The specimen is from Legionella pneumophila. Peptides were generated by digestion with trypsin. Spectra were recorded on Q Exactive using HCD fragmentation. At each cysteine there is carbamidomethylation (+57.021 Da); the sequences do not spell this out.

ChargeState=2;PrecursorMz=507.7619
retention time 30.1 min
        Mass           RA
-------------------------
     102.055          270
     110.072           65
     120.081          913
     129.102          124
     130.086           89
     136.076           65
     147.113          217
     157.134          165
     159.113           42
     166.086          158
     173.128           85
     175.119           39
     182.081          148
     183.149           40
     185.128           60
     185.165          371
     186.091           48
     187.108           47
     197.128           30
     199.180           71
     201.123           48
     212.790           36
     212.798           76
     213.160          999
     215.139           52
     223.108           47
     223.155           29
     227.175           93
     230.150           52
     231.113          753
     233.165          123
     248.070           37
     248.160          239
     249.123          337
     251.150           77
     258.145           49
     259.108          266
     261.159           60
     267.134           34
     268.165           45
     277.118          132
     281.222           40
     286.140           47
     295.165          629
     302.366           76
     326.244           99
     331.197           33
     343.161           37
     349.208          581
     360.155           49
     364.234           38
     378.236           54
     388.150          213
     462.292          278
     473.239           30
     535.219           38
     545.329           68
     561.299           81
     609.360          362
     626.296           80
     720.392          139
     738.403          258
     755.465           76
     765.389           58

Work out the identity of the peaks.
147.113 -> y1, 248.160 -> y2, 349.208 -> y3, 462.292 -> y4, 609.360 -> y5, 738.403 -> y6, 277.118 -> b2, 129.102 -> y1-H2O, 130.086 -> y1-NH3, 230.150 -> y2-H2O, 331.197 -> y3-H2O, 720.392 -> y6-H2O, 259.108 -> b2-H2O, 388.150 -> b3-H2O, 535.219 -> b4-H2O, 102.055 -> a1, 249.123 -> a2, 197.128 -> IT-H2O internal, 215.139 -> IT internal, 233.165 -> FI-CO internal, 261.159 -> FI internal, 120.081 -> imm(F)

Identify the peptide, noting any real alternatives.
EFEFITTK
Estimated probability: 0.99
Next best: none close